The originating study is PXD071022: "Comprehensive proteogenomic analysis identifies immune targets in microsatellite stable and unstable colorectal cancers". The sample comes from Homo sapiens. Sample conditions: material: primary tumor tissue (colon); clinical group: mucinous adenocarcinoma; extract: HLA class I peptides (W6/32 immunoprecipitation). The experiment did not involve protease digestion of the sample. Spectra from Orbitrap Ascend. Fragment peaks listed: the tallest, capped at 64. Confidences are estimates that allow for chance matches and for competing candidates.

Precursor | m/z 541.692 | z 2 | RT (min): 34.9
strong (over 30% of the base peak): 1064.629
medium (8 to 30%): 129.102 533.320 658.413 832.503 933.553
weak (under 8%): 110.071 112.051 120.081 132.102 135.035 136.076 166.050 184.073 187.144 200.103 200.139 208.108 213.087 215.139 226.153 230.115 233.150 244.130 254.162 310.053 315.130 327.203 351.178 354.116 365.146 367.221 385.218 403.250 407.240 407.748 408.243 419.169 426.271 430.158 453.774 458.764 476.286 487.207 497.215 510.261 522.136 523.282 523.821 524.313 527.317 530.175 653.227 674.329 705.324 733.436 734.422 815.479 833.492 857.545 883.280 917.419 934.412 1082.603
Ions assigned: b2 (200.103); b3 (315.130); b4 (430.158); y5 (653.227); y7 (883.280)
Proposed sequence: QADDQDMME, probability 70%